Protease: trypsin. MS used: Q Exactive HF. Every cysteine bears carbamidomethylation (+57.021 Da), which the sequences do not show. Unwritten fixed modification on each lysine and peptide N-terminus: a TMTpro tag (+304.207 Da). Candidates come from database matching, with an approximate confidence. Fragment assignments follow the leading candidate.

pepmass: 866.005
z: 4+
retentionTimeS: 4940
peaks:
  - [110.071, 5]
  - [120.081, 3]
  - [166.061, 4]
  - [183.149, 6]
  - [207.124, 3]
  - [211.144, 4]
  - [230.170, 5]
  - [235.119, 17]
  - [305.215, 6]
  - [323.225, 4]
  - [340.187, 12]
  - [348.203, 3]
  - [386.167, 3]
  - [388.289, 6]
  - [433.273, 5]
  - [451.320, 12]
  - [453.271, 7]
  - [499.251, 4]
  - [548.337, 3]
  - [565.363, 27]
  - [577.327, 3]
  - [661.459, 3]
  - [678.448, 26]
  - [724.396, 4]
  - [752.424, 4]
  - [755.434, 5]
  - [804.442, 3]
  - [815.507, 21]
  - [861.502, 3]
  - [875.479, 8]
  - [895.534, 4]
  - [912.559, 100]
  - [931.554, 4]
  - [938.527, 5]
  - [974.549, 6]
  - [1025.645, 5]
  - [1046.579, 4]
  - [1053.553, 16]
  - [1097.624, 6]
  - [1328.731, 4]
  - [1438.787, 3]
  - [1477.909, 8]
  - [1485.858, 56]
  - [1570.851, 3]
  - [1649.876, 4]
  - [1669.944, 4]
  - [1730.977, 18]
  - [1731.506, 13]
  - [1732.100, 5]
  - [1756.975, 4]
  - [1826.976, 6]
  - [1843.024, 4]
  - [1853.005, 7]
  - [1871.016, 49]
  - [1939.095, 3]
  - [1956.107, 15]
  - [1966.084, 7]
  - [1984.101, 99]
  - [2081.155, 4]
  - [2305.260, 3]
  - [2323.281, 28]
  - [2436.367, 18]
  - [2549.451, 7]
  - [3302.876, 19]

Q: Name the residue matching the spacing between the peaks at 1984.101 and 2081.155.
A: It works out to 97.054, which fits proline (P) (residue mass 97.053).

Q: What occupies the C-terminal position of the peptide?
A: K (lysine).

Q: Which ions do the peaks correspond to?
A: y5+ = 912.56, b13+ = 1984.10, b8+ = 1485.86, b12+ = 1871.02, b16+ = 2323.28, y2+ = 565.36, y3+ = 678.45, y4+ = 815.51, b17+ = 2436.37, internal PH = 235.12, b7+ = 1053.55, a13+ = 1956.11, internal PIE = 340.19, y1+ = 451.32, y10+ = 1477.91, internal IPIE = 453.27, b18+ = 2549.45, b13-H2O+ = 1966.08, b12-H2O+ = 1853.01, tag ion = 305.22, b15++ = 1097.62, internal IP-CO = 183.15, H immonium = 110.07, b6+ = 938.53, y6+ = 1025.65, b1+ = 433.27, internal IP = 211.14, b4+ = 724.40, b10+ = 1669.94, internal PSSNI = 499.25, a12+ = 1843.02, y5-NH3+ = 895.53, b11+ = 1756.98, b14+ = 2081.16, internal PSSN = 386.17, internal PH-CO = 207.12, internal IPH = 348.20, y2-NH3+ = 548.34, F immonium = 120.08, precursor-H2O++++ = 861.50, b16-H2O+ = 2305.26, b3+ = 577.33

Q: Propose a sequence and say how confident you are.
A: QGSFTIDKPSSNIPIELIPHINK - 0.99

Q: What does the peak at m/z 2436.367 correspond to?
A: The peak at m/z 2436.367 is assigned to b17+, which represents the first 17 residues (QGSFTIDKPSSNIPIEL), charge 1+.